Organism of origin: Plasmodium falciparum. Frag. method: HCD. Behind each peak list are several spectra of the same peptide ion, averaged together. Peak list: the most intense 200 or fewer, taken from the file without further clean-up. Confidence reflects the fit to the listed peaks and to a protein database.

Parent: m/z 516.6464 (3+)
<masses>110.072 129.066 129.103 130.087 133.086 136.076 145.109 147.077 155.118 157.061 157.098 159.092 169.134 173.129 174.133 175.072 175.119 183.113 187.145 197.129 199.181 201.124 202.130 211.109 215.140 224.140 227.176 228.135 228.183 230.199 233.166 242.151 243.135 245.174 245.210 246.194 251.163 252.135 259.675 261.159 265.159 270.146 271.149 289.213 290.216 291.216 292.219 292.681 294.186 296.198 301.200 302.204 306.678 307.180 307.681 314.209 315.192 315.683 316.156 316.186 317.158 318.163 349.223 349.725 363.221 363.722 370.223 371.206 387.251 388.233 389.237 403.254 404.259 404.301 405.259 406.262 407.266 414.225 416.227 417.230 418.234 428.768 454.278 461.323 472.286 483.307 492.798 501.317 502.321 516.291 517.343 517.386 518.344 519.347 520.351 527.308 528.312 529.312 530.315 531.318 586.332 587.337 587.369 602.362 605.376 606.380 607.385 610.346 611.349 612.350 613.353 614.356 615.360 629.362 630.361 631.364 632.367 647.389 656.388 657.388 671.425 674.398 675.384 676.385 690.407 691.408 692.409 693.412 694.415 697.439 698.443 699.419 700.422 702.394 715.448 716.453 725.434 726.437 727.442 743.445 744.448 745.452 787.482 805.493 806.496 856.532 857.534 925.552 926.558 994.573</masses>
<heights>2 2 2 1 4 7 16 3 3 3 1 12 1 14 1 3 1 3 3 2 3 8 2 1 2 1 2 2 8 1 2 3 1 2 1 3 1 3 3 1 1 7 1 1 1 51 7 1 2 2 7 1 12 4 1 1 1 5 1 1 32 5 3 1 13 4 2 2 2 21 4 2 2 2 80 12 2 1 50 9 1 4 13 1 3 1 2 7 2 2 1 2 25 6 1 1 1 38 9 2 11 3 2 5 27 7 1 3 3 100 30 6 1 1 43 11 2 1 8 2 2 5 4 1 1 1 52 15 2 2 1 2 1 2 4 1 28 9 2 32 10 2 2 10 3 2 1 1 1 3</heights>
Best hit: (+144.10)-GDVLTLLSSINK(+144.10)
Chance of being right: 99%
Mods: an iTRAQ 4-plex tag on the N-terminus and an iTRAQ 4-plex tag on K12; Matched intensity: 80%; Cleavages seen: 10 of 11
Fragment ions: whole tag (145.11) | internal SS-CO (147.08) | internal SS-H2O (157.06) | internal LS-CO (173.13) | internal LS-CO isotope (174.13) | internal SS (175.07) | internal LS-H2O (183.11) | internal LT-CO (187.15) | internal LT-H2O (197.13) | internal LL-CO (199.18) | internal LS (201.12) | internal LS isotope (202.13) | internal LT (215.14) | internal LL (227.18) | internal IN (228.14) | y3-NH3^2+ (251.16) | y3^2+ (259.68) | y1 (291.22) | y1 isotope (292.22) | y4-H2O^2+ (294.19) | internal VLT-H2O (296.20) | internal VLT (314.21) | b2 (317.16) | b2 isotope (318.16) | y2-H2O (387.25) | a3 (388.23) | a3 isotope (389.24) | y6^2+ (403.25) | y2 (405.26) | y2 isotope (406.26) | y2 2nd isotope (407.27) | b3 (416.23) | b3 isotope (417.23) | b3 2nd isotope (418.23) | y3-NH3 (501.32) | y3-NH3 isotope (502.32) | y3 (518.34) | y3 isotope (519.35) | y3 2nd isotope (520.35) | b4 (529.31) | b4 isotope (530.32) | b4 2nd isotope (531.32) | y4-H2O (587.37) | a5 (602.36) | y4 (605.38) | y4 isotope (606.38) | y4 2nd isotope (607.39) | b5-H2O (612.35) | b5-H2O isotope (613.35) | b5-H2O 2nd isotope (614.36) | b5-H2O 3rd isotope (615.36) | b5 (630.36) | b5 isotope (631.36) | b5 2nd isotope (632.37) | y5-H2O (674.40) | y5-NH3 (675.38) | y5-NH3 isotope (676.39) | y5 (692.41) | y5 isotope (693.41) | y5 2nd isotope (694.42) | a6 (715.45) | a6 isotope (716.45) | b6-H2O (725.43) | b6-H2O isotope (726.44) | b6-H2O 2nd isotope (727.44) | b6 (743.45) | b6 isotope (744.45) | b6 2nd isotope (745.45) | y6-H2O (787.48) | y6 (805.49) | y6 isotope (806.50) | b7 (856.53) | b7 isotope (857.53) | b8-H2O (925.55) | b8-H2O isotope (926.56)